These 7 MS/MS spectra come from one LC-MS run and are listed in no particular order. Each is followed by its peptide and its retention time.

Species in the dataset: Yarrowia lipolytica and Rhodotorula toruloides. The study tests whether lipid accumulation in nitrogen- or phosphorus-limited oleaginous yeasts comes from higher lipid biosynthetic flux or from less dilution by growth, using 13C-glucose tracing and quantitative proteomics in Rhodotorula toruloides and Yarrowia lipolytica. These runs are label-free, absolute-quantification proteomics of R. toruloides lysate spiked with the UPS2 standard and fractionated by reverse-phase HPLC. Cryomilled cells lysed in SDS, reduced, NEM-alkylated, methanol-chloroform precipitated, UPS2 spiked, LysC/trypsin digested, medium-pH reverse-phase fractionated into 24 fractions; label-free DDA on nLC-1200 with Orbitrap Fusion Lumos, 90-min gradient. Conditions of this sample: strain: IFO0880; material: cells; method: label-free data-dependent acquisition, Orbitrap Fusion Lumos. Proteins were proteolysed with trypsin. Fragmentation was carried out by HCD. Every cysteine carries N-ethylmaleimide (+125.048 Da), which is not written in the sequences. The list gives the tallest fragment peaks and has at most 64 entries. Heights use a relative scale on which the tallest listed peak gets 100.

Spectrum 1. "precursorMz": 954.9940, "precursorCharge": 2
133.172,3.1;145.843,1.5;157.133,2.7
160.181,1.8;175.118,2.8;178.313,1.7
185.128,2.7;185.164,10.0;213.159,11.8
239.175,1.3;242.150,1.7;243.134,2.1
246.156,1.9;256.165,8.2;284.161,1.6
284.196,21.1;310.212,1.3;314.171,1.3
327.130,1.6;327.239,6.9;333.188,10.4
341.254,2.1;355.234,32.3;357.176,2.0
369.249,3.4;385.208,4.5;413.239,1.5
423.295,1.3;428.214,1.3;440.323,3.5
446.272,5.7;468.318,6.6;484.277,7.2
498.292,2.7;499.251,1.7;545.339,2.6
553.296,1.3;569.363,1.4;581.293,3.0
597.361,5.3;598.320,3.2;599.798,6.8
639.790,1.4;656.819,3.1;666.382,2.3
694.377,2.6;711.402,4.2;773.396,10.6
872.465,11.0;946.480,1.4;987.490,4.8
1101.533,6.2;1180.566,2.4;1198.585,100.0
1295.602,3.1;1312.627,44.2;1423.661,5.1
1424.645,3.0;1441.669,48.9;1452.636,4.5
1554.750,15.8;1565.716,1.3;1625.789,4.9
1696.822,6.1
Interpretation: VIAAIENPNDVCVISAR (99%)
Explained peaks:
* 1198.585 = y10
* 1441.669 = y12
* 1312.627 = y11
* 355.234 = b4
* 284.196 = b3
* 1554.750 = y13
* 213.159 = b2
* 872.465 = y7
* 773.396 = y6
* 333.188 = y3
* 185.164 = a2
* 256.165 = internal IAA
* 327.239 = a4
* 599.798 = y10(2+)
* 468.318 = b5
* 1101.533 = y9
* 1696.822 = y15
* 446.272 = y4
* 597.361 = b6
* 1423.661 = y12-H2O
* 1625.789 = y14
* 987.490 = y8
* 385.208 = internal AAIE
* 711.402 = b7
* 440.323 = a5
* 369.249 = internal IAAI
* 656.819 = y11(2+)
* 1295.602 = y11-NH3
* 1424.645 = y12-NH3
* 175.118 = y1
* 185.128 = internal IA
* 157.133 = internal IA-CO
* 694.377 = b7-NH3
* 545.339 = y5
* 1180.566 = y10-H2O
* 243.134 = internal IE
* 357.176 = internal IEN
* 246.156 = y2
* 327.130 = internal PND
* 569.363 = a6
* 946.480 = parent-NH3(2+)
* 314.171 = internal AIE
* 428.214 = internal AIEN
Eluted at 73.2 min

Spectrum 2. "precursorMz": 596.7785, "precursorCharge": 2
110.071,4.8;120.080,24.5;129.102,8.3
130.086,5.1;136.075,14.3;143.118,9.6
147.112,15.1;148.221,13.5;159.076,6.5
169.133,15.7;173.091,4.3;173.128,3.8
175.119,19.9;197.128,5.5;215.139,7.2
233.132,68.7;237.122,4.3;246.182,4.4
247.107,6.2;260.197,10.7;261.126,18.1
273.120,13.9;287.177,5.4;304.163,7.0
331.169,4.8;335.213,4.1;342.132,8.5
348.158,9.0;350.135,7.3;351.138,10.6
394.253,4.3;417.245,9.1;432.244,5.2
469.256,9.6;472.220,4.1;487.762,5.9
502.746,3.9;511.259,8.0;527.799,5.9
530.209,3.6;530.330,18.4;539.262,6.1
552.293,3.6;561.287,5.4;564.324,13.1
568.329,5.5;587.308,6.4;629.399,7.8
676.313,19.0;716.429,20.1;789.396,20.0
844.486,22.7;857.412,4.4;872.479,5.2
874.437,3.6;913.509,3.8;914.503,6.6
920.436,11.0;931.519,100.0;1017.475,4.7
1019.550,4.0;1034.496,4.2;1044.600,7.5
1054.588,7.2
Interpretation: TGNMLN(+0.98)DADIK (99%)
Explained peaks:
* 789.396 = y7
* 676.313 = y6
* 147.112 = y1
* 273.120 = b3
* 920.436 = y8
* 260.197 = y2
* 129.102 = y1-H2O
* 159.076 = b2
* 561.287 = y5
* 130.086 = y1-NH3
Eluted at 45.9 min

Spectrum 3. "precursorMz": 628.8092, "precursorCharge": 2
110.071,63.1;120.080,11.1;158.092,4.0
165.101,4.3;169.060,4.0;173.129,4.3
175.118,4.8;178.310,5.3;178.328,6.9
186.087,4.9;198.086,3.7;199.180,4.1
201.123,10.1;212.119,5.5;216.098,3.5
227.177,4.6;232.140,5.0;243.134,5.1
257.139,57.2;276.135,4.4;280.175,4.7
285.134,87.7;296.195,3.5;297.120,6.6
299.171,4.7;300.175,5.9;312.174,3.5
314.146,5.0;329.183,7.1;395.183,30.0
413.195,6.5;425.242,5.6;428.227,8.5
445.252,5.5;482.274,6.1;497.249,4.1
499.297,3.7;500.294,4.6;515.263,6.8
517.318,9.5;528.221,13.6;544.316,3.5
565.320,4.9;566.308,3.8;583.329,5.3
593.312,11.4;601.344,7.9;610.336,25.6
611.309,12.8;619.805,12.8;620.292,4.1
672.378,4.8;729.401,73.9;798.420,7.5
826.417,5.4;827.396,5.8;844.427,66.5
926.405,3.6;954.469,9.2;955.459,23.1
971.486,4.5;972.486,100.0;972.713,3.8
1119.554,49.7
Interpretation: HFQN(+0.98)GAGVNVGR (99%)
Explained peaks:
* 972.486 = y10
* 285.134 = b2
* 729.401 = y8
* 844.427 = y9
* 110.071 = H immonium
* 257.139 = a2
* 1119.554 = y11
* 395.183 = b3-H2O
* 955.459 = y10-NH3
* 528.221 = b4
* 619.805 = parent-H2O(2+)
* 120.080 = F immonium
* 428.227 = y4-NH3
* 601.344 = y6
* 413.195 = b3
* 827.396 = y9-NH3
* 445.252 = y4
* 232.140 = y2
* 186.087 = internal GAG
* 175.118 = y1
* 672.378 = y7
* 276.135 = internal FQ
* 620.292 = parent-NH3(2+)
* 158.092 = y1-NH3
* 926.405 = b9
* 544.316 = y5
Eluted at 26.8 min

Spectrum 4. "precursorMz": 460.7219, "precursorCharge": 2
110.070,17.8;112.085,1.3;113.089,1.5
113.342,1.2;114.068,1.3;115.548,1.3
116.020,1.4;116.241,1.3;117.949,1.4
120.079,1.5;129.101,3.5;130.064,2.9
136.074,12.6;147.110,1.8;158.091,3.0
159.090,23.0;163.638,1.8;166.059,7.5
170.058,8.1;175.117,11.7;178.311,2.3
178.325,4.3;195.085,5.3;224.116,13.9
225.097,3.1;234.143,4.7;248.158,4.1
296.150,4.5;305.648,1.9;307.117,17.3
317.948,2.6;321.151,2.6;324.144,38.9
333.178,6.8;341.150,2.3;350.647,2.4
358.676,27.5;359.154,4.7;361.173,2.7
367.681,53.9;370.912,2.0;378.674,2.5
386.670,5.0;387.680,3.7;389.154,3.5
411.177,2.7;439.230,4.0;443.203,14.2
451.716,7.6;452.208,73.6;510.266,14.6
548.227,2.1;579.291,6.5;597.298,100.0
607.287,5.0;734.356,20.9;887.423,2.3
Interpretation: WHSATYR (98%)
Explained peaks:
* 597.298 = y5
* 452.208 = parent-NH3(2+)
* 367.681 = y6(2+)
* 324.144 = b2
* 358.676 = y6-H2O(2+)
* 159.090 = W immonium
* 734.356 = y6
* 110.070 = H immonium
* 510.266 = y4
* 136.074 = Y immonium
* 175.117 = y1
* 451.716 = parent-H2O(2+)
* 579.291 = y5-H2O
* 296.150 = a2
* 439.230 = y3
* 225.097 = internal HS
* 158.091 = y1-NH3
* 411.177 = b3
* 321.151 = y2-NH3
* 112.085 = R-NH3 immonium
Eluted at 24.4 min

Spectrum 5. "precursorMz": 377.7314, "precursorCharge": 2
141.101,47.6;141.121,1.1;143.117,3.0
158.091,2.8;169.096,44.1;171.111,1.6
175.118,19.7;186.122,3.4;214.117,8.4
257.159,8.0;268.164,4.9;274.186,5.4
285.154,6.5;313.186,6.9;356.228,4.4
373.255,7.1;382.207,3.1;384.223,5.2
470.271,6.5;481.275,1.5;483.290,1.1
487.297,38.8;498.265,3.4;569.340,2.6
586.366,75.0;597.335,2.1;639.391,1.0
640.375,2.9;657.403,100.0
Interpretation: PAVNVVR (99%)
Explained peaks:
* 657.403 = y6
* 586.366 = y5
* 141.101 = a2
* 169.096 = b2
* 487.297 = y4
* 175.118 = y1
* 214.117 = internal VN
* 257.159 = y2-NH3
* 373.255 = y3
* 313.186 = internal VNV
* 470.271 = y4-NH3
* 285.154 = internal AVN
* 274.186 = y2
* 384.223 = internal AVNV
* 268.164 = b3
* 356.228 = y3-NH3
* 186.122 = internal VN-CO
* 382.207 = b4
* 143.117 = internal AV-CO
* 640.375 = y6-NH3
* 158.091 = y1-NH3
* 569.340 = y5-NH3
* 171.111 = internal AV
* 481.275 = b5
Eluted at 37.9 min

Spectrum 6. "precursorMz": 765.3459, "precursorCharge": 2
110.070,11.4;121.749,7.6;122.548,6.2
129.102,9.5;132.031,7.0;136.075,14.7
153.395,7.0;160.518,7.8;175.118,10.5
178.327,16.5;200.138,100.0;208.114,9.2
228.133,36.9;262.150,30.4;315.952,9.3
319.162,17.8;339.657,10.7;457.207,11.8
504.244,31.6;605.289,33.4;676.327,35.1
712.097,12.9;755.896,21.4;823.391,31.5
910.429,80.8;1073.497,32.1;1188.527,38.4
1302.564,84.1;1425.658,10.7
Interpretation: NLNDYSFATGQDGK (99%)
Explained peaks:
* 200.138 = a2
* 1302.564 = y12
* 910.429 = y9
* 1188.527 = y11
* 228.133 = b2
* 676.327 = y7
* 605.289 = y6
* 1073.497 = y10
* 504.244 = y5
* 823.391 = y8
* 319.162 = y3
* 136.075 = Y immonium
* 457.207 = b4
* 129.102 = y1-H2O
Eluted at 45.2 min

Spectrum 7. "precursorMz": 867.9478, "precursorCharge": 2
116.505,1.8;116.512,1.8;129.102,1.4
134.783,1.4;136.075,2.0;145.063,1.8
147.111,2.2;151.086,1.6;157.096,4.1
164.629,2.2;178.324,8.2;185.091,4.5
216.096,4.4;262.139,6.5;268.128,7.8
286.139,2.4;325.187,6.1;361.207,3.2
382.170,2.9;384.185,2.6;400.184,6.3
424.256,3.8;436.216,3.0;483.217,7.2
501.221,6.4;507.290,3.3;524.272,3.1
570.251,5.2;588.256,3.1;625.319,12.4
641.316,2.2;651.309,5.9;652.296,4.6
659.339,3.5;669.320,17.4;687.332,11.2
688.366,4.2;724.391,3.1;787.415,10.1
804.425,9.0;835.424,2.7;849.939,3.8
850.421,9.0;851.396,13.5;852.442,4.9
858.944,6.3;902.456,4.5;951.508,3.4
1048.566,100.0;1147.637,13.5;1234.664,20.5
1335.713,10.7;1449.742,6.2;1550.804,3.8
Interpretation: PSTNTSVPVQVTYVDK (99%)
Explained peaks:
* 1048.566 = y9
* 1234.664 = y11
* 669.320 = b7-H2O
* 1147.637 = y10
* 625.319 = y5
* 687.332 = b7
* 1335.713 = y12
* 268.128 = b3-H2O
* 483.217 = b5-H2O
* 262.139 = y2
* 501.221 = b5
* 858.944 = parent-H2O(2+)
* 400.184 = b4
* 1449.742 = y13
* 325.187 = internal PVQ
* 570.251 = b6-H2O
* 852.442 = y7
* 185.091 = b2
* 216.096 = internal TN
* 688.366 = internal PVQVTY
* 157.096 = a2
* 1550.804 = y14
* 424.256 = internal VPVQ
* 659.339 = a7
* 951.508 = y8
* 361.207 = y3
* 588.256 = b6
* 524.272 = y4
* 724.391 = y6
* 382.170 = b4-H2O
* 835.424 = y7-NH3
* 286.139 = b3
* 147.111 = y1
* 136.075 = Y immonium
* 129.102 = y1-H2O
Eluted at 49.3 min